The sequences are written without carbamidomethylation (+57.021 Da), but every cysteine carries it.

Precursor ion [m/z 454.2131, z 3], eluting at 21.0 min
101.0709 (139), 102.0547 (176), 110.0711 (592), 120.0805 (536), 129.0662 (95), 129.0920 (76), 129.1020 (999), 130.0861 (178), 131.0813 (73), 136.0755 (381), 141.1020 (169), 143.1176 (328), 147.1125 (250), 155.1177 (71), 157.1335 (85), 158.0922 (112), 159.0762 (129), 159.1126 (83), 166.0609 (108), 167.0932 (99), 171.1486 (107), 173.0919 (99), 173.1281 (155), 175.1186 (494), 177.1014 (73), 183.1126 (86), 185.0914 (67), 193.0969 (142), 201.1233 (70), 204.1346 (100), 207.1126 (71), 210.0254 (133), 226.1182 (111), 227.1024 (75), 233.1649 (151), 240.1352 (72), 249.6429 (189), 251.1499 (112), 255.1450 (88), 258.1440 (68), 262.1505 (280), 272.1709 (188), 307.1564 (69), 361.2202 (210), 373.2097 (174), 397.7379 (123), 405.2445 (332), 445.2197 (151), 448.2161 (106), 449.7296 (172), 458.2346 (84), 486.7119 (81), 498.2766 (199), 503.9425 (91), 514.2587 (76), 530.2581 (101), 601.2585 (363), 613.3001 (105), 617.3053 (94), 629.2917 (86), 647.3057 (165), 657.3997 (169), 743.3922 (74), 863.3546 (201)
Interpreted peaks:
ion	m/z
y1 +R	175.1186
y2 +S	262.1505
y3 +V	361.2202
y4 +H	498.2766
y4(2+)	249.6429
y5 +D	613.3001
y5(2+)	307.1564
b5	601.2585
b7 +FD	863.3546
y1-NH3	158.0922
a1	102.0547
immonium H	110.0711
immonium F	120.0805
Best match: ERAEDFDHVSR (99%)
Molecular formula: C56H85N19O21; Calculated mass: 1359.6167 Da; Error: +0.5 ppm; Share of listed intensity explained: 33%; Protein: OTU domain-containing protein 4 (Otud4, B2RRE7); Location: 424-434; Residues the ladder does not order: E1-D5

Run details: Species of origin: Mus musculus. Recorded for this sample: material: keratinocytes; genotype: Cre-inducible TurboID-MAP3K1 transgenic. The peptides result from digestion with trypsin. The mass spectrometer used was Orbitrap Eclipse, with HCD as the fragmentation method.